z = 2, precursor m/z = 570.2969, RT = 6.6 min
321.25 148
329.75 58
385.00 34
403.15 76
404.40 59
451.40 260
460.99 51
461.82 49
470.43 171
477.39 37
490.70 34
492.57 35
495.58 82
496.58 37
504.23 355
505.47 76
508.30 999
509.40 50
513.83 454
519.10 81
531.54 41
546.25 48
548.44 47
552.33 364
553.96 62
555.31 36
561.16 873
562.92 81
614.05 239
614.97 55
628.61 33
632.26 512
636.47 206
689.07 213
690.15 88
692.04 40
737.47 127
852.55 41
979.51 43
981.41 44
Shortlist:
- [Acetyl]-ASSDTQGK[TMTpro] [99%]
PTMs: acetylation on the N-terminus and a TMTpro tag on K8 | Cleavages seen: 7 of 7 | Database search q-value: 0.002 | Species: Mus musculus | Neutral mass: 1138.579 Da
Fragment assignments:
y2: 508.30
precursor-H2O 2+: 561.16
b6: 632.26
y7 2+: 513.83
b5: 504.23
y1: 451.40
y3: 636.47
y6 2+: 470.43
y4: 737.47
b4: 403.15
y2 13C: 509.40
y5: 852.55

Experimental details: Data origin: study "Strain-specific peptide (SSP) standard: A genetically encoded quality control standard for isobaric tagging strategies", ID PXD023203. Sample organism: Mus musculus. The sample: material: liver; mixed channels: liver from 8 mouse strains (129S1/SvImJ, A/J, C57BL/6J, CAST/EiJ, NOD/ShiLtJ, NZO/HlLtJ, PWK/PhJ, WSB/EiJ). Digestion enzyme: trypsin. Instrument: Orbitrap Eclipse (fragmentation by CID). MS2 resolution: low (0.5 m/z tolerance).